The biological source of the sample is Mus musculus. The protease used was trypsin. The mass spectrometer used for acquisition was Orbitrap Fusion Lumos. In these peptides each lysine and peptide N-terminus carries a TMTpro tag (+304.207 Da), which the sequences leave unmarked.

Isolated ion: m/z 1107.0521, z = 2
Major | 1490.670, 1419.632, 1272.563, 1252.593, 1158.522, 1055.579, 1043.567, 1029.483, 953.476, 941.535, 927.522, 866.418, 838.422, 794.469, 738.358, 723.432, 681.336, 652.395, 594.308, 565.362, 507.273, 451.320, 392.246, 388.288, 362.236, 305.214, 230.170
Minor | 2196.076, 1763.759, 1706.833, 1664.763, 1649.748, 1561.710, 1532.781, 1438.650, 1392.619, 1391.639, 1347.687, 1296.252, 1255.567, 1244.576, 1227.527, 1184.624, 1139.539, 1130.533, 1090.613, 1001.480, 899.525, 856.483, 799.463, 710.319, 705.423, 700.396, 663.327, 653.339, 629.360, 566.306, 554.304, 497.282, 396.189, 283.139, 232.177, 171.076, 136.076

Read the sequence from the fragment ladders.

Precursor at m/z 1107.0521 and 2+, hence neutral mass 2212.090 Da.

With water plus a proton (19.018) as the starting point, the y ladder from the C-terminus reads:
y1 451.320: +432.302 = K(+304.21)
y2 565.362: +114.042 = N
y3 652.395: +87.033 = S
y4 723.432: +71.037 = A
y5 794.469: +71.037 = A
y6 941.535: +147.066 = F
y7 1055.579: +114.044 = N
y8 1184.624: +129.045 = E
y9 1347.687: +163.063 = Y
y(n) 1706.833: +359.146 = unidentified residues
Going from the last y ion to the whole peptide (MH+): 506.26 = a gap consistent with D + S, after taking off the terminal +304.21

b series, read from the N-terminus, beginning at a proton (1.007):
b1 392.246: +391.239 = S with the terminal +304.21
b2 507.273: +115.027 = D
b3 594.308: +87.035 = S
b4 681.336: +87.028 = S
b5 738.358: +57.022 = G
b6 866.418: +128.060 = Q
b7 1029.483: +163.065 = Y
b8 1158.522: +129.039 = E
b9 1272.563: +114.041 = N
b10 1419.632: +147.069 = F
b11 1490.670: +71.038 = A
b12 1561.710: +71.040 = A
Last b ion to whole peptide (MH+, less water): 633.38 = unidentified residues

The peptide in the match is SDSSGQYENFAASNK, at 2212.089 Da by calculation.

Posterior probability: 99%
Peak assignments: 136.076 -> immonium Y | 305.214 -> whole tag | 392.246 -> b1 | 451.320 -> y1 | 507.273 -> b2 | 565.362 -> y2 | 566.306 -> a3 | 594.308 -> b3 | 652.395 -> y3 | 653.339 -> a4 | 663.327 -> b4-H2O | 681.336 -> b4 | 705.423 -> y4-H2O | 723.432 -> y4 | 738.358 -> b5 | 794.469 -> y5 | 838.422 -> a6 | 866.418 -> b6 | 941.535 -> y6 | 1001.480 -> a7 | 1029.483 -> b7 | 1055.579 -> y7 | 1130.533 -> a8 | 1158.522 -> b8 | 1184.624 -> y8 | 1244.576 -> a9 | 1272.563 -> b9 | 1347.687 -> y9 | 1391.639 -> a10 | 1419.632 -> b10 | 1490.670 -> b11 | 1561.710 -> b12 | 1706.833 -> y13